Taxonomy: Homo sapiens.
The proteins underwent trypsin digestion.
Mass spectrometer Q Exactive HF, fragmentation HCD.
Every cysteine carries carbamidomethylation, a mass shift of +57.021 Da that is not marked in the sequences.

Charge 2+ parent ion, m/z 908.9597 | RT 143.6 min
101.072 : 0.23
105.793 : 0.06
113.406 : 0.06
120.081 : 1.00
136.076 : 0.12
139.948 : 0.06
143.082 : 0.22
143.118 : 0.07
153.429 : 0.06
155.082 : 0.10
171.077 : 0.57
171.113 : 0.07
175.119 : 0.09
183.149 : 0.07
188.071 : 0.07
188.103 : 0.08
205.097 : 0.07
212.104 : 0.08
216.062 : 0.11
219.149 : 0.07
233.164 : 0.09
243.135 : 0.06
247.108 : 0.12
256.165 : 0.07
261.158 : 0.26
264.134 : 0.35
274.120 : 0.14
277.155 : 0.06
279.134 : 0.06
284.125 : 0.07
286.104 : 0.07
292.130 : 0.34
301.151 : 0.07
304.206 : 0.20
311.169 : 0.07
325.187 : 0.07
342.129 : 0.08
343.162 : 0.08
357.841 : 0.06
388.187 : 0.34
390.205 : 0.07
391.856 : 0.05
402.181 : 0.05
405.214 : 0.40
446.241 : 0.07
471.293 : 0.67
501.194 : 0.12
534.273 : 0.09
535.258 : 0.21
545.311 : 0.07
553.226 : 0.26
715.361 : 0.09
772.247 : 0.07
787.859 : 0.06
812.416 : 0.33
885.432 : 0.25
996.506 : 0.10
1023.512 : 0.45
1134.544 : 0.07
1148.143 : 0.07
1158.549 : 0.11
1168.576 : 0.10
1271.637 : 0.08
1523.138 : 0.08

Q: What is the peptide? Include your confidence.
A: QYLFLEPNPEDPLNK, secure, 99%

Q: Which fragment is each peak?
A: imm(F) 120.081, y4 471.293, y9 1023.512, b3 405.214, a2 264.134, b3-NH3 388.187, b2 292.130, y7 812.416, y2 261.158, internal-PNPED 553.226, a1 101.072, b4-NH3 535.258, b2-H2O 274.120, imm(Y) 136.076, y6 715.361, b4-H2O 534.273, internal-PED 342.129, internal-PN 212.104, y10-H2O 1134.544, internal-PLN 325.187, internal-FLE 390.205, internal-LE 243.135, internal-YL 277.155

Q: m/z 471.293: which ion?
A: At m/z 471.293: y4, corresponding to the last 4 residues (PLNK), charge 1+.

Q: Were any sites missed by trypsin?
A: The peptide contains none.

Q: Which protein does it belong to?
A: NEDD8-conjugating enzyme Ubc12 (UBE2M, P61081), residues 133 to 147.